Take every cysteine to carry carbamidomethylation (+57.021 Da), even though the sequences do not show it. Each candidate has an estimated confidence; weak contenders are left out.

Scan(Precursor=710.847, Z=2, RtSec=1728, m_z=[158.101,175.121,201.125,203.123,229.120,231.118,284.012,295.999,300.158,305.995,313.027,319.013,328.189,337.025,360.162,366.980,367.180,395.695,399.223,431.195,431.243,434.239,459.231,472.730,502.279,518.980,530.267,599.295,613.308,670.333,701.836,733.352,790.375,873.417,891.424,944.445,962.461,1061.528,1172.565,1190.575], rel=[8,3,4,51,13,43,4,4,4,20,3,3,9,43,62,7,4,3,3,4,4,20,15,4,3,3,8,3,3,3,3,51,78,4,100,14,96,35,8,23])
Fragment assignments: 175.121 -> y1 +R, 434.239 -> y4 +SAT, 733.352 -> y7 +PSD, 367.180 -> y7(2+), 790.375 -> y8 +G, 395.695 -> y8(2+), 891.424 -> y9 +T, 962.461 -> y10 +A, 1061.528 -> y11 +V, 1190.575 -> y12 +E, 231.118 -> b2 +MV, 360.162 -> b3 +E, 459.231 -> b4 +V, 530.267 -> b5 +A, 873.417 -> y9-H2O, 944.445 -> y10-H2O, 472.730 -> y10-H2O(2+), 1172.565 -> y12-H2O, 613.308 -> b6-H2O, 670.333 -> b7-H2O, 203.123 -> a2, 701.836 -> precursor-H2O(2+), 201.125 -> internal VE-CO, 229.120 -> internal VE, 300.158 -> internal EVA, 328.189 -> internal VEV
Peptide: MVEVATGPSDSATR - 99%
Calculated mass: 1419.6664 Da
Share of listed intensity explained: 86%
Bonds covered: 8 of 13
Protein: Signal peptide peptidase-like 2B (SPPL2B, Q8TCT7)
Position in protein: 377-390
Observed mass: 1419.679 Da

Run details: Species sampled: Homo sapiens. MS2 fragmentation method: HCD.